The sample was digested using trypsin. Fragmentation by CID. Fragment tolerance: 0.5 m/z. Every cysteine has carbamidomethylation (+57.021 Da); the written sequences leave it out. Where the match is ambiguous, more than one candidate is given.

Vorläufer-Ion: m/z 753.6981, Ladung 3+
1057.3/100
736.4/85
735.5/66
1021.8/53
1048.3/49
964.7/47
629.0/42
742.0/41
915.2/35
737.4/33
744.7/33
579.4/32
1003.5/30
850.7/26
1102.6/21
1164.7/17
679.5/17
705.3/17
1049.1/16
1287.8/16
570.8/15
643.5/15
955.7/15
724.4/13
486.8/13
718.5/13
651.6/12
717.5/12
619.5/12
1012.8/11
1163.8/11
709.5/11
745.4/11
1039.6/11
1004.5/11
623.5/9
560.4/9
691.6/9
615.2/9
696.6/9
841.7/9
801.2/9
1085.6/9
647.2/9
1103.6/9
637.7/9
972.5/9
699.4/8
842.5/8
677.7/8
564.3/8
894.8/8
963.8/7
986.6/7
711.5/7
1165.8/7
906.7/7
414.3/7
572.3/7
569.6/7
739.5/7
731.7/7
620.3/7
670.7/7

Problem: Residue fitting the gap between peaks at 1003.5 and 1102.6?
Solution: The gap is 99.1, which matches valine (V), residue mass 99.1.

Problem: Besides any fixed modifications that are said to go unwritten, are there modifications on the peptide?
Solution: Modifications to report: none.

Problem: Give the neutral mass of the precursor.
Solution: Evaluating 3 × (m/z − 1.00728) gives 2258.072 Da.

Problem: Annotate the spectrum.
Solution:
| m/z | ion |
|---|---|
| 560.4 | y5 |
| 1003.5 | y9 |
| 1102.6 | y10 |
| 1287.8 | y12 |
| 643.5 | b5 |
| 972.5 | b8 |
| 486.8 | b8++ |
| 579.4 | b10++ |
| 629.0 | b11++ |
| 679.5 | b12++ |
| 801.2 | b14++ |
| 850.7 | b15++ |
| 915.2 | b16++ |
| 964.7 | b17++ |
| 1021.8 | b18++ |
| 1057.3 | b19++ |
| 414.3 | y4-NH3 |
| 986.6 | y9-NH3 |
| 841.7 | b15-H2O++ |
| 1048.3 | b19-H2O++ |
| 955.7 | b17-H2O++ or b8-NH3 |
| 1004.5 | y9 iso1 |
| 1103.6 | y10 iso1 |

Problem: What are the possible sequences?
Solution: QKQEEESLGQVTDQVEVNAQ
Confidence: 99%
Also possible: n/a